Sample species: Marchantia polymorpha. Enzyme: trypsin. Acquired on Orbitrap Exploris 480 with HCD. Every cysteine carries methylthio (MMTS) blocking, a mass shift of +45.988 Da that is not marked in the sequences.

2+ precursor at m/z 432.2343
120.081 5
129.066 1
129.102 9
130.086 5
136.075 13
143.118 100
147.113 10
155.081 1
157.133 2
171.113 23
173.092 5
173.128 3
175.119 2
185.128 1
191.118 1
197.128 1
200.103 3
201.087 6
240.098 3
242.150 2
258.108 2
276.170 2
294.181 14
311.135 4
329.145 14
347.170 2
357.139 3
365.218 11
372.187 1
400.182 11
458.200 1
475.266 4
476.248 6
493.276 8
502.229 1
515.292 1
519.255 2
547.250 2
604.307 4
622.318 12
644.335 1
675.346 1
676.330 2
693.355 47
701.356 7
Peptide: GLAEQAFK 0.99
Molecular formula: C39H62N10O12
Calculated monoisotopic mass: 862.4549 Da
Share of listed intensity explained: 88%
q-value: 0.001
Precursor neutral mass: 862.454 Da
Residues whose order the peaks leave open: G1-L2
Marked peaks: 147.113 y1 +K; 294.181 y2 +F; 365.218 y3 +A; 493.276 y4 +Q; 622.318 y5 +E; 693.355 y6 +A; 171.113 b2 +GL; 242.150 b3 +A; 129.102 y1-H2O; 130.086 y1-NH3; 276.170 y2-H2O; 475.266 y4-H2O; 476.248 y4-NH3; 604.307 y5-H2O; 675.346 y6-H2O; 676.330 y6-NH3; 143.118 a2; 157.133 int(LA-CO); 173.092 int(AE-CO); 185.128 int(LA); 200.103 int(QA); 201.087 int(AE); 240.098 int(EQ-H2O); 258.108 int(EQ); 311.135 int(AEQ-H2O); 329.145 int(AEQ); 347.170 int(QAF); 400.182 int(AEQA); 120.081 F immonium